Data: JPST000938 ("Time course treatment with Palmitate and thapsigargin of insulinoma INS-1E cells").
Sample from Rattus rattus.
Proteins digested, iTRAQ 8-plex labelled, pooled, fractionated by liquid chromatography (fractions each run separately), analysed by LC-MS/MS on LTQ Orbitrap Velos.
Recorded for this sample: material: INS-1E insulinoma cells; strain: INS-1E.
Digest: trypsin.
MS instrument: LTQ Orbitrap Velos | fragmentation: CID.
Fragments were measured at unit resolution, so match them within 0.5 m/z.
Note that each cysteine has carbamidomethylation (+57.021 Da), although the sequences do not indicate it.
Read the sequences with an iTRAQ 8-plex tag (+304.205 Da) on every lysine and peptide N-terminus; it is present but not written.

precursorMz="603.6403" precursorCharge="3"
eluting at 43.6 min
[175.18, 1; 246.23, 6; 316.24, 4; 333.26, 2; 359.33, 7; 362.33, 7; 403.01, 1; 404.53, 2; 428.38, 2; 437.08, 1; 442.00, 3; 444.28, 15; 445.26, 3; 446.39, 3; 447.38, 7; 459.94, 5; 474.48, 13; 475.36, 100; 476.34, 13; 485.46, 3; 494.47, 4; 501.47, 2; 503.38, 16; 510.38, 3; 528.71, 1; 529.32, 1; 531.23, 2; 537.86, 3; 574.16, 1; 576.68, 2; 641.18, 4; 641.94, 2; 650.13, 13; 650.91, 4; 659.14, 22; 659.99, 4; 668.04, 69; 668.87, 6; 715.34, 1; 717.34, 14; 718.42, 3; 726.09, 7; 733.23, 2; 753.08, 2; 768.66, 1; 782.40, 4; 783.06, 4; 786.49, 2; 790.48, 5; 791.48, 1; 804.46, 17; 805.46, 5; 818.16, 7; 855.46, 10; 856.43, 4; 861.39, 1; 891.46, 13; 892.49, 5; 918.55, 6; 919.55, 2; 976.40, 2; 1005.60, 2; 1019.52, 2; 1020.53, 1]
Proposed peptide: GLPW[Dioxidation]QSSDQDIAR
Reliability: 90%
Also possible: none close
Modified residues: dioxidation on W4; Molecular formula: C70[13C]7H121N22[15N]O27; Error: -0.9 ppm; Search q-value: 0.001; Protein: Epithelial splicing regulatory protein 1 (Esrp1, B2RYD2); Neutral mass: 1807.899 Da
Fragment assignments: 246.23: y2, 474.48: y4, 717.34: y6, 804.46: y7, 891.46: y8, 446.39: y8^2, 1019.52: y9, 510.38: y9^2, 668.04: y11^2, 362.33: b1, 475.36: b2, 790.48: b4, 918.55: b5, 1005.60: b6, 503.38: b6^2, 726.09: b10^2, 782.40: b11^2, 818.16: b12^2, 494.47: b6-H2O^2, 537.86: b7-H2O^2, 447.38: a2, 659.14: y11-H2O^2 or b9-H2O^2, 476.34: b2 M+1, 718.42: y6 M+1, 791.48: b4 M+1, 805.46: y7 M+1, 892.49: y8 M+1, 919.55: b5 M+1, 1020.53: y9 M+1